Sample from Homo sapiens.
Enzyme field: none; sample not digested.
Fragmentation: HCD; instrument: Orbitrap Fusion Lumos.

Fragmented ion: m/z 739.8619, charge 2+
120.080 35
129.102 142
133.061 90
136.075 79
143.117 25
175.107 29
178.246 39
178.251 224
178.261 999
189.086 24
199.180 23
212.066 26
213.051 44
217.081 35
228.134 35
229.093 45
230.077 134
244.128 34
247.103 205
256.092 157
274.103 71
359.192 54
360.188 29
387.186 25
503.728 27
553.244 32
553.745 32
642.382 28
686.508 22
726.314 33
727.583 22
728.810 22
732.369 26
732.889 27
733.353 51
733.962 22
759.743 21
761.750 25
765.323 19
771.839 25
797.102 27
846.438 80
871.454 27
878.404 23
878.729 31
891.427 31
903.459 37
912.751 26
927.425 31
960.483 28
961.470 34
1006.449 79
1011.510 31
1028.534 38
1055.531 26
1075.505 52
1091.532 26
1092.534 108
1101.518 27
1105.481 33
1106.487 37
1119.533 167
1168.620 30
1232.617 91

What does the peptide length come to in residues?
Residues: 14.

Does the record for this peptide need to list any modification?
Yes. Modification(s): oxidation on M6.

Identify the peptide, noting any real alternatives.
1. DTGIGM(+15.99)TKADLINN (prob. 0.99)

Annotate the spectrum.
{"133.06": "y1", "189.09": "a2", "217.08": "b2", "228.13": "int. GIG", "229.09": "y2-H2O", "230.08": "y2-NH3", "247.10": "y2", "256.09": "b3-H2O", "274.10": "b3", "359.19": "a4", "360.19": "y3", "387.19": "b4", "503.73": "b10^2", "871.45": "y8-NH3", "891.43": "b9", "1006.45": "b10", "1028.53": "y10-CH4SO", "1055.53": "b11-CH4SO", "1075.51": "y10-NH3", "1091.53": "a11", "1092.53": "y10", "1101.52": "b11-H2O", "1119.53": "b11", "1168.62": "b12-CH4SO", "1232.62": "b12"}

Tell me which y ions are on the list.
y1, y2, y3 and y10.

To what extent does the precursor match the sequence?
Calc. m/z 739.8614, error +0.7 ppm.